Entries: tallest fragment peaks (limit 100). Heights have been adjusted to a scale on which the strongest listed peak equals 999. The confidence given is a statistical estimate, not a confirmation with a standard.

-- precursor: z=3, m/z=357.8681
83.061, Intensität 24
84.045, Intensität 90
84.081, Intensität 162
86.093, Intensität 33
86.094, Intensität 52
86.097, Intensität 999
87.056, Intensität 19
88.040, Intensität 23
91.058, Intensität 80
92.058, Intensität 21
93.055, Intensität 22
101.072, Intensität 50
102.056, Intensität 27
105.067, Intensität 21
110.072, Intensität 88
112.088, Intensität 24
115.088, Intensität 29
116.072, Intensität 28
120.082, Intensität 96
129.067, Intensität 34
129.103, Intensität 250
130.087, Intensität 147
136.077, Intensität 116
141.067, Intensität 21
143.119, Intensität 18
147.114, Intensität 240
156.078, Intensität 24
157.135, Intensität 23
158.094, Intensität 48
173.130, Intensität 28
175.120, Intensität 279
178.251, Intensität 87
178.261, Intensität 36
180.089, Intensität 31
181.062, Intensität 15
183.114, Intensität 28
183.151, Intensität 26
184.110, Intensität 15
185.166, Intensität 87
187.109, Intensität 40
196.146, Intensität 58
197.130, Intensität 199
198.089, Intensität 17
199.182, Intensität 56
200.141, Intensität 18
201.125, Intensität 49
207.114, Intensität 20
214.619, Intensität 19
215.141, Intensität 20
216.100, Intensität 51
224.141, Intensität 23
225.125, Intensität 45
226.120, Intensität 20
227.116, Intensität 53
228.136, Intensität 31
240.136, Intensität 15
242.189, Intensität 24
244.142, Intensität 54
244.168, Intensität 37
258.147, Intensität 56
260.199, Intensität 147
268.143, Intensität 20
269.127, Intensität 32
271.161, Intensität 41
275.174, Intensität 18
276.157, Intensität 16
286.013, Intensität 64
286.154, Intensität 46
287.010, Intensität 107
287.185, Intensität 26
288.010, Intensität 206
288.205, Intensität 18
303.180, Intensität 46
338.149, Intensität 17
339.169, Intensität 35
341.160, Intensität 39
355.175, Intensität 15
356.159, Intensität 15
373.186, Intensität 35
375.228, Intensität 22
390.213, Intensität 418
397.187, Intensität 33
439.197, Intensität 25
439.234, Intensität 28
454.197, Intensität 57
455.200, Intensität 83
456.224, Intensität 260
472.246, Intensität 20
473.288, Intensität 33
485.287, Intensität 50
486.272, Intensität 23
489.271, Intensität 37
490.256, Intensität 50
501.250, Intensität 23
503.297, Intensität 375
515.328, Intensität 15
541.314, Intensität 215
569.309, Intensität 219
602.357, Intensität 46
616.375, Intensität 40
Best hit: SRDPLLSQR
Confidence: very high
Other candidates: -
Formula: C44H78N16O15
Explained intensity: 49%
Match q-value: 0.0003
From protein: Nucleolar protein 12 (NOL12, Q9UGY1)
Residues: 152-160
Observed mass: 1070.582 Da
Residues whose order the peaks leave open: S1-R2
What each peak is:
84.05 immonium Q-NH3
86.10 immonium L/I
88.04 immonium D
101.07 immonium Q
112.09 immonium R-NH3
158.09 y1-NH3
173.13 internal LS-CO
175.12 y1
180.09 b3^2+
183.11 internal LS-H2O
198.09 internal SQ-H2O
201.13 internal LS
216.10 internal SQ
227.12 b2-NH3
244.14 b2
286.15 y2-NH3
303.18 y2
341.16 b3-H2O
373.19 y3-NH3
390.21 y3
439.20 b4-NH3
456.22 b4
485.29 y4-H2O
486.27 y4-NH3
503.30 y4
541.31 a5
569.31 b5

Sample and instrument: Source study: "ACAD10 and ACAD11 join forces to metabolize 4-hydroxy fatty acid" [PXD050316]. The biological source of the sample is Homo sapiens. Digestion of the proteins employed trypsin. Instrument: Orbitrap Fusion Lumos (fragmentation by HCD).